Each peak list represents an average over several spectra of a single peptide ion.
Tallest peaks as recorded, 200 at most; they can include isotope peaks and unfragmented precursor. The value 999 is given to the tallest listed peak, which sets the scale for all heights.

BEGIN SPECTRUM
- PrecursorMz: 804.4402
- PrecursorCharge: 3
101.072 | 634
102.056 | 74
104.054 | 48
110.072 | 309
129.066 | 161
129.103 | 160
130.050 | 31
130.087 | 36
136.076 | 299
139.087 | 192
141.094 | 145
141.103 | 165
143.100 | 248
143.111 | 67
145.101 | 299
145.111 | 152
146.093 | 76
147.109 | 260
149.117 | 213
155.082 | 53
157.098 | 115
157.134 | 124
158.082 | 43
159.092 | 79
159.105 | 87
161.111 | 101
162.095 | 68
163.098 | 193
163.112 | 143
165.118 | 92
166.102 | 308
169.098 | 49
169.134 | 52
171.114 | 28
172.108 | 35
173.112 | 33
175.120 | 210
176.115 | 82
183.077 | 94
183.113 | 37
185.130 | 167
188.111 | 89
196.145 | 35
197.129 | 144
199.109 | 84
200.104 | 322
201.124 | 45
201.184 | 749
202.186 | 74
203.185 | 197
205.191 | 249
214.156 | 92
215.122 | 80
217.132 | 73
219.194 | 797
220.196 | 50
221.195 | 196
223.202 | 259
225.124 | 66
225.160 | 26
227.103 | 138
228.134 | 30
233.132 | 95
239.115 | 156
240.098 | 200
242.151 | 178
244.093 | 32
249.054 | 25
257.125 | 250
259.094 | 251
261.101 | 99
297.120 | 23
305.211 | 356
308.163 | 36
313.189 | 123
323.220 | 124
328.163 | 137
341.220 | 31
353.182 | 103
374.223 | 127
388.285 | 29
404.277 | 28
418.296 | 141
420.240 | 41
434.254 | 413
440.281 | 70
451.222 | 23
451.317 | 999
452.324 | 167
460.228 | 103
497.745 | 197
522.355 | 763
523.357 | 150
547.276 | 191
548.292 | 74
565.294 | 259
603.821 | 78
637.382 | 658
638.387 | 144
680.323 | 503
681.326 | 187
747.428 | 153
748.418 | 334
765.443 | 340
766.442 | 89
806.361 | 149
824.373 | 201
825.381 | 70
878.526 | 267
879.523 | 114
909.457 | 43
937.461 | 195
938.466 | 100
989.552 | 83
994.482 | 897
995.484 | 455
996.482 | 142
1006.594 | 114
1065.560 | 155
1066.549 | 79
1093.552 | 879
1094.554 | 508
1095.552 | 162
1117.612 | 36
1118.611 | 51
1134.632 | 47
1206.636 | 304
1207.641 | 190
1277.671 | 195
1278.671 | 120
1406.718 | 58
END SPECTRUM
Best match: (+304.21)-EMN(+0.98)GSLGVLAQQLQN(+0.98)AK(+304.21)
ID confidence: 0.99
Modified residues: an iTRAQ 8-plex tag on the N-terminus, deamidation on N3, deamidation on N15 and an iTRAQ 8-plex tag on K17 | Formula: C89[13C]14H175N27[15N]2O34S | Residues whose order the peaks leave open: G4-S5
Peak labels:
451.32 y1+
522.36 y2+
637.38 y3+
765.44 y4+
878.53 y5+
1006.59 y6+
1134.63 y7+
434.25 b1+
565.29 b2+
680.32 b3+
824.37 b5+
937.46 b6+
994.48 b7+
1093.55 b8+
1206.64 b9+
1277.67 b10+
747.43 y4-H2O+
748.42 y4-NH3+
1117.61 y7-NH3+
806.36 b5-H2O+
909.46 a6+
1065.56 a8+
313.19 int. LAQ
328.16 int. AQQ
341.22 int. GVLA
101.07 imm. Q
102.06 imm. E
104.05 imm. M
305.21 intact tag
452.32 y1+ isotope
523.36 y2+ isotope
638.39 y3+ isotope
681.33 b3+ isotope
766.44 y4+ isotope
825.38 b5+ isotope
879.52 y5+ isotope
938.47 b6+ isotope
995.48 b7+ isotope
996.48 b7+ 2nd isotope
1066.55 a8+ isotope
1094.55 b8+ isotope
1095.55 b8+ 2nd isotope
1207.64 b9+ isotope
1278.67 b10+ isotope

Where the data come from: Organism of origin: Escherichia coli. How were the ions fragmented? By HCD.